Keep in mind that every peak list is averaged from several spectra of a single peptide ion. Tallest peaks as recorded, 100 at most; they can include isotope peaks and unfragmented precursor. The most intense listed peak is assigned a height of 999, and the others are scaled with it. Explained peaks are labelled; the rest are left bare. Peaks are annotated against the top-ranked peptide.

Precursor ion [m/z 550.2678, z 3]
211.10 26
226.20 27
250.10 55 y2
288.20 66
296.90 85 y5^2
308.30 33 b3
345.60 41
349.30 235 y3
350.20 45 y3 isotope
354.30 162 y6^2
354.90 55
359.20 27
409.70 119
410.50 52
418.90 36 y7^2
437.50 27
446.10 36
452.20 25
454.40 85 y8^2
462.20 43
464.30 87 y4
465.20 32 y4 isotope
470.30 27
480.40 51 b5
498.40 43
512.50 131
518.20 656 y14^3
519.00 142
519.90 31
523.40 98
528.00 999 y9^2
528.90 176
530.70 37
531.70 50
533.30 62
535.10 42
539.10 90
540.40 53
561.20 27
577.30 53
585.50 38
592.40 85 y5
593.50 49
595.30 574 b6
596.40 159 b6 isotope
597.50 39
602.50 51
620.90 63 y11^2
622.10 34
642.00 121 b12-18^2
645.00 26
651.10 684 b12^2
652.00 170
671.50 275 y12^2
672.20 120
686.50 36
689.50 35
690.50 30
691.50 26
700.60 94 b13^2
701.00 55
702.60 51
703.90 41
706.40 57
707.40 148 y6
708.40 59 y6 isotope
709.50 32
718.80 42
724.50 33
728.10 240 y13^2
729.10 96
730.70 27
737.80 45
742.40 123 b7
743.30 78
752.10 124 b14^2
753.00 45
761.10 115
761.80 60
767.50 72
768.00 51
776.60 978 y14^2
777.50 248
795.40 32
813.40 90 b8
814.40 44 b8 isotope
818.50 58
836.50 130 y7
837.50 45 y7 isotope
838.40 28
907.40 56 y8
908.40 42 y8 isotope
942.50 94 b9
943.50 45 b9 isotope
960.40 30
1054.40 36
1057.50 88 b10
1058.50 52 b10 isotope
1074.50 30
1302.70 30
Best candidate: PPLTADFAEDKDVCK (prob. 0.99)
Modified residues: none | Elemental formula: C72H113N17O25S | Explained intensity: 66% | Cleavages seen: 14 of 14 | Protein match: Albumin (ALB, P02769) | Organism: Bos taurus

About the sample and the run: The sample analysed here came from Bos taurus. Peptide fragmentation: CID. MS2 resolution: low (0.5 m/z tolerance).